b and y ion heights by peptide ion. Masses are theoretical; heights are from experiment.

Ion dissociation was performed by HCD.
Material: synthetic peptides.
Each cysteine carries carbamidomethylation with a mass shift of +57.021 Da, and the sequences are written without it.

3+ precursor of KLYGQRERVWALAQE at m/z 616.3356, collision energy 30
148.060 : 280 (y1+)
242.186 : 20 (b2+)
276.119 : 60 (y2+)
347.156 : 20 (y3+)
516.291 : 20 (b8++)
658.865 : 40 (b10++)
694.383 : 180 (b11++)
721.879 : 20 (y12++)
750.925 : 529 (b12++)
786.444 : 999 (b13++)
803.410 : 160 (y13++)
850.473 : 460 (b14++)
859.952 : 180 (y14++)
875.473 : 10 (b7+)

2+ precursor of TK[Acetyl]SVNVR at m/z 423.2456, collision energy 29
175.119 : 50 (y1+)
272.160 : 120 (b2+)
274.187 : 20 (y2+)
359.193 : 30 (b3+)
372.722 : 90 (y6++)
388.230 : 60 (y3+)
487.299 : 100 (y4+)
574.331 : 999 (y5+)
744.436 : 80 (y6+)

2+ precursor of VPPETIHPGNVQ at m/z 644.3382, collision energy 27
147.076 : 30 (y1+)
197.128 : 180 (b2+)
514.262 : 140 (y5+)
521.769 : 90 (b10++)
546.278 : 110 (y10++)
571.304 : 20 (b11++)
594.804 : 999 (y11++)
651.321 : 30 (y6+)
774.414 : 30 (b7+)
865.453 : 20 (y8+)
994.495 : 20 (y9+)
1042.532 : 20 (b10+)
1091.548 : 559 (y10+)
1141.600 : 10 (b11+)
1188.601 : 10 (y11+)

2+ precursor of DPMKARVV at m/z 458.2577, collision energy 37
118.086 : 20 (y1+)
213.087 : 150 (b2+)
217.155 : 20 (y2+)
286.698 : 30 (y5++)
344.127 : 10 (b3+)
350.184 : 30 (b6++)
352.218 : 50 (y6++)
373.256 : 60 (y3+)
399.718 : 10 (b7++)
400.744 : 260 (y7++)
444.293 : 500 (y4+)
572.388 : 999 (y5+)
703.428 : 849 (y6+)
800.481 : 40 (y7+)

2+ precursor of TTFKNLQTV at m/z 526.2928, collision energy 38
118.086 : 457 (y1+)
203.103 : 662 (b2+)
219.134 : 999 (y2+)
347.193 : 48 (y3+)
350.171 : 24 (b3+)
353.200 : 24 (b6++)
425.245 : 36 (y7++)
478.266 : 108 (b4+)
592.309 : 349 (b5+)
702.414 : 96 (y6+)
705.393 : 277 (b6+)
833.452 : 108 (b7+)
849.483 : 96 (y7+)

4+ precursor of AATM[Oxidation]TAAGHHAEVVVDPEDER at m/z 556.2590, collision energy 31
143.081 : 70 (b2+)
175.119 : 100 (y1+)
244.129 : 40 (b3+)
304.162 : 450 (y2+)
323.146 : 789 (y5++)
380.659 : 60 (y6++)
419.188 : 200 (y3+)
518.735 : 60 (b11++)
548.231 : 260 (y4+)
583.256 : 619 (b12++)
611.290 : 80 (y17+++)
632.791 : 689 (b13++)
645.284 : 999 (y5+)
682.325 : 340 (b14++)
731.859 : 40 (b15++)
760.311 : 220 (y6+)
789.372 : 130 (b16++)
859.379 : 80 (y7+)
1165.505 : 30 (b12+)

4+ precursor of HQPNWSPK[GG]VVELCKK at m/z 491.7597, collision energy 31
147.113 : 90 (y1+)
266.125 : 340 (b2+)
274.665 : 20 (y4++)
275.208 : 60 (y2+)
332.154 : 30 (b5++)
375.670 : 20 (b6++)
405.569 : 110 (y9+++)
435.238 : 100 (y3+)
438.255 : 20 (y7++)
477.220 : 290 (b4+)
548.323 : 90 (y4+)
559.324 : 70 (y8++)
606.642 : 30 (b14+++)
607.850 : 999 (y9++)
651.366 : 160 (y10++)
663.300 : 130 (b5+)
677.365 : 140 (y5+)
744.406 : 20 (y11++)
750.332 : 50 (b6+)
776.433 : 120 (y6+)
875.502 : 100 (y7+)

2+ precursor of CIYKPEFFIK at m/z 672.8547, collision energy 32
147.113 : 460 (y1+)
260.197 : 300 (y2+)
274.122 : 759 (b2+)
407.265 : 110 (y3+)
437.185 : 180 (b3+)
454.766 : 30 (y7++)
469.726 : 60 (b7++)
536.297 : 50 (y8++)
543.260 : 40 (b8++)
554.334 : 170 (y4+)
565.280 : 30 (b4+)
592.839 : 30 (y9++)
683.376 : 30 (y5+)
780.429 : 999 (y6+)
791.376 : 70 (b6+)
908.524 : 280 (y7+)
938.444 : 240 (b7+)
1071.587 : 619 (y8+)
1085.512 : 250 (b8+)
1198.597 : 70 (b9+)

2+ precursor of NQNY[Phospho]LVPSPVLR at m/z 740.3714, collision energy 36
175.119 : 130 (y1+)
243.109 : 120 (b2+)
288.203 : 30 (y2+)
357.152 : 40 (b3+)
387.271 : 10 (y3+)
484.324 : 80 (y4+)
571.356 : 40 (y5+)
600.181 : 100 (b4+)
668.409 : 999 (y6+)
713.265 : 30 (b5+)
767.477 : 220 (y7+)
880.561 : 180 (y8+)
1123.591 : 80 (y9+)
1237.634 : 100 (y10+)